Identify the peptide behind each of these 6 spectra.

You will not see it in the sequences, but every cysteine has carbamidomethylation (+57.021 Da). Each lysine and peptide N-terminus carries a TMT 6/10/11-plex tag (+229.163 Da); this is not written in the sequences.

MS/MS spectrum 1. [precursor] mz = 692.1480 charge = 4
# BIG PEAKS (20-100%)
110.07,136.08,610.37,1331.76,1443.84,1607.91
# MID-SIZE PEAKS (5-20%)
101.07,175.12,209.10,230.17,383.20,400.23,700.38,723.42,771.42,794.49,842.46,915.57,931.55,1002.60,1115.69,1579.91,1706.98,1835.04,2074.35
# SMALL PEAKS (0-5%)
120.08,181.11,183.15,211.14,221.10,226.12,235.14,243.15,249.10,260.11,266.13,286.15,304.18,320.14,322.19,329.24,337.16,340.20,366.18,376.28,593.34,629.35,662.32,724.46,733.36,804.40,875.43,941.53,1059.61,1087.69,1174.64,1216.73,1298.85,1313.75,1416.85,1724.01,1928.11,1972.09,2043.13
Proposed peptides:
  VNKDSLTDLYVQHAIPLPQR: 99%
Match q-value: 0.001
Stretches of unproven order: N2-D4, L9-Y10, P16-L17, P18-Q19
Fragment annotation:
175.12  y1
400.23  y3
610.37  y5
794.49  y7
931.55  y8
1059.61  y9
329.24  b1
915.57  b4
1002.60  b5
1115.69  b6
1216.73  b7
1331.76  b8
1607.91  b10
1706.98  b11
1835.04  b12
1972.09  b13
2043.13  b14
286.15  y2-NH3
383.20  y3-NH3
593.34  y5-NH3
1313.75  b8-H2O
1087.69  a6
1579.91  a10
181.11  int. HA-CO
183.15  int. IP-CO
209.10  int. HA
211.14  int. IP
226.12  int. PQ
266.13  int. QH
322.19  int. HAI
337.16  int. QHA
101.07  imm. Q
110.07  imm. H
136.08  imm. Y
230.17  cleaved tag

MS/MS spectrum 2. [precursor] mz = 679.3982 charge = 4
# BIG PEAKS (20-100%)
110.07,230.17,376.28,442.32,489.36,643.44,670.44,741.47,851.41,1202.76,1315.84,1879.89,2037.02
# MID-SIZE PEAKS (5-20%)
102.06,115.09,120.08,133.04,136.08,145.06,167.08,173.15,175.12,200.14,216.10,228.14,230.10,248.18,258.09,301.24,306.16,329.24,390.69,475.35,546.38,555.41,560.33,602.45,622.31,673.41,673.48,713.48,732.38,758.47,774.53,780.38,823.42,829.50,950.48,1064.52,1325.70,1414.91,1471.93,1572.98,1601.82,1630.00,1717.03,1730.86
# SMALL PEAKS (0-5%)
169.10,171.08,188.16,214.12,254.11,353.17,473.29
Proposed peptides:
  VLLDAPCSGTGVISKDPAVK: 99%
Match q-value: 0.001
Stretches of unproven order: P6-C7, S14-K15
Fragment annotation:
376.28  y1
475.35  y2
546.38  y3
643.44  y4
758.47  y5
1202.76  y7
1315.84  y8
1414.91  y9
1471.93  y10
1572.98  y11
1630.00  y12
1717.03  y13
329.24  b1
442.32  b2
555.41  b3
670.44  b4
741.47  b5
301.24  a1
713.48  a5
145.06  int. SG
169.10  int. AP
216.10  int. GTG
230.10  int. PC-CO
258.09  int. PC
473.29  int. KD
560.33  int. SKD
673.41  int. ISKD
133.04  imm. C(cam)
230.17  cleaved tag

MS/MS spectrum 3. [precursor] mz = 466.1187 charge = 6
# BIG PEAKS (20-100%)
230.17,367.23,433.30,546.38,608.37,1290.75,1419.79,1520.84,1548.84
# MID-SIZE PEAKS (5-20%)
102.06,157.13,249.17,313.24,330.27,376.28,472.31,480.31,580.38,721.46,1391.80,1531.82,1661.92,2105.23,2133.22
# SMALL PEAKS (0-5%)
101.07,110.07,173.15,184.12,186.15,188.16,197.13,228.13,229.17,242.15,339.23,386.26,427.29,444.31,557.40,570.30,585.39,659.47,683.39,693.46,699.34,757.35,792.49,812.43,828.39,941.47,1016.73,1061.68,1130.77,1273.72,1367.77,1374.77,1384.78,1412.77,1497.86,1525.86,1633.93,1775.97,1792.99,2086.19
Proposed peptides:
  HLQLAIRNDEELNKLLGK: 99%
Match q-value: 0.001
Stretches of unproven order: I6-R7, N8-D9
Fragment annotation:
376.28  y1
433.30  y2
546.38  y3
659.47  y4
1016.73  y5
1130.77  y6
367.23  b1
184.12  b1²⁺
480.31  b2
608.37  b3
721.46  b4
792.49  b5
1061.68  b7
1290.75  b9
1419.79  b10
1548.84  b11
1661.92  b12
1775.97  b13
2133.22  b14
1273.72  b9-NH3
1531.82  b11-NH3
339.23  a1
580.38  a3
693.46  a4
1391.80  a10
1520.84  a11
1633.93  a12
2105.23  a14
228.13  int. LN
242.15  int. LQ
444.31  int. NK-CO
472.31  int. NK
585.39  int. LNK
101.07  imm. Q
102.06  imm. E
110.07  imm. H
230.17  cleaved tag

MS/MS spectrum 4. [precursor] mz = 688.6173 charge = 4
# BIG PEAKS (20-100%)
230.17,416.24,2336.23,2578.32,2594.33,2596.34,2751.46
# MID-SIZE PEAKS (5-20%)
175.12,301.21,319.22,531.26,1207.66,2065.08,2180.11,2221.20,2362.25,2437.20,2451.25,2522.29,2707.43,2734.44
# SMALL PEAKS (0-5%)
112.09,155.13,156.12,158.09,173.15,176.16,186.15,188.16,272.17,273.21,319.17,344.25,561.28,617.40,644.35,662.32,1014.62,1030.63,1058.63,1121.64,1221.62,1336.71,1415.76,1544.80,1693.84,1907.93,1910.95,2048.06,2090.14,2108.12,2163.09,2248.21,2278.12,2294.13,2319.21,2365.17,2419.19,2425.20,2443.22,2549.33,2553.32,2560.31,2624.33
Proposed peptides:
  ADDLGKGGNEESTKTGNAGSR: 99%
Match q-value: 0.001
Stretches of unproven order: G5-K6, G7-E10, S12-K14, G19-S20
Fragment annotation:
175.12  y1
319.17  y3
561.28  y6
662.32  y7
1207.66  y10
1336.71  y11
1693.84  y15
2108.12  y17
2221.20  y18
2336.23  y19
2451.25  y20
301.21  b1
416.24  b2
531.26  b3
1058.63  b6
1415.76  b10
1544.80  b11
2090.14  b14
2248.21  b16
2362.25  b17
158.09  y1-NH3
2319.21  y19-NH3
2560.31  b20-NH3
273.21  a1
1030.63  a6
2751.46  parent
112.09  imm. R-NH3
230.17  cleaved tag

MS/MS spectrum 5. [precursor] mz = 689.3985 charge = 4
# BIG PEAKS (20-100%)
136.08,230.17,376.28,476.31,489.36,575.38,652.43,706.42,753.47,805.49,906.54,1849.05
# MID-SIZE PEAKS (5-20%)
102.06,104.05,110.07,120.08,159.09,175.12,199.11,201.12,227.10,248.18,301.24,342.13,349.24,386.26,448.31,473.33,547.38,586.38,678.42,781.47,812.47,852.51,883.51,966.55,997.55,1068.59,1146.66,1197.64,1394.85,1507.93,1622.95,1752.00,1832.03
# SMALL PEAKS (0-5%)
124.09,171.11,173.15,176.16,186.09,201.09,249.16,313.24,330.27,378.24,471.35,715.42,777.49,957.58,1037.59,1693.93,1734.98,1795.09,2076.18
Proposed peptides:
  FVVMVTPEDLKANAEYIK: 99%
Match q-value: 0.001
Stretches of unproven order: F1-V2
Fragment annotation:
376.28  y1
489.36  y2
652.43  y3
781.47  y4
852.51  y5
966.55  y6
1037.59  y7
1394.85  y8
1507.93  y9
1622.95  y10
1752.00  y11
1849.05  y12
476.31  b2
575.38  b3
706.42  b4
805.49  b5
906.54  b6
471.35  y2-H2O
1734.98  y11-NH3
1832.03  y12-NH3
349.24  a1
448.31  a2
547.38  a3
678.42  a4
777.49  a5
171.11  int. TP-CO
186.09  int. AN
199.11  int. TP
201.09  int. AE
201.12  int. VT
227.10  int. PE
342.13  int. PED
586.38  int. DLK
715.42  int. EDLK
812.47  int. PEDLK
883.51  int. PEDLKA
102.06  imm. E
104.05  imm. M
120.08  imm. F
136.08  imm. Y
230.17  cleaved tag

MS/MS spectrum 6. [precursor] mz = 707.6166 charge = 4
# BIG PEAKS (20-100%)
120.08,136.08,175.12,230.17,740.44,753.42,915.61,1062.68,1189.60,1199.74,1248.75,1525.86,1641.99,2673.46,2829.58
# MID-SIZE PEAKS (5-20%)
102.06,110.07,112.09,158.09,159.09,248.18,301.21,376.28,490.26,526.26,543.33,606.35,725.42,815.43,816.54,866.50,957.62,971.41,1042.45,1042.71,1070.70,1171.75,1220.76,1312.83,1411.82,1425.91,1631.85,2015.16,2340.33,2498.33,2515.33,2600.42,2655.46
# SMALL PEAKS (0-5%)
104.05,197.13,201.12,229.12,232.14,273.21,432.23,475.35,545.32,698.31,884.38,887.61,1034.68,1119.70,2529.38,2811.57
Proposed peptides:
  KGTAVFWYNLFASGEGDYSTR: 99%
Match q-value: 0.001
Stretches of unproven order: K1-A4, L10-F11, G14-E15, G16-D17, Y18-T20
Fragment annotation:
175.12  y1
526.26  y4
698.31  y6
884.38  y8
971.41  y9
1042.45  y10
816.54  b4
915.61  b5
1062.68  b6
1248.75  b7
1411.82  b8
1525.86  b9
158.09  y1-NH3
887.61  a5
1034.68  a6
1220.76  a7
102.06  imm. E
112.09  imm. R-NH3
120.08  imm. F
136.08  imm. Y
159.09  imm. W
230.17  cleaved tag

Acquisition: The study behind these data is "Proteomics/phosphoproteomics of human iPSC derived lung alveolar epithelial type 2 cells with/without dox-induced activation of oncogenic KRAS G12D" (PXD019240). organism=Homo sapiens. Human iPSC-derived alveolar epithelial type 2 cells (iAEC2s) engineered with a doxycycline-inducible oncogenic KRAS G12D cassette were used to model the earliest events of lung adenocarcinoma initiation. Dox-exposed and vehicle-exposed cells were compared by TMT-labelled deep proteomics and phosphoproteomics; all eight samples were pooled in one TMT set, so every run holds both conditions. Enzyme used for proteolysis: trypsin. MS instrument: Q Exactive HF-X. Fragment m/z values are singly charged equivalents where a charge could be assigned, and as recorded otherwise.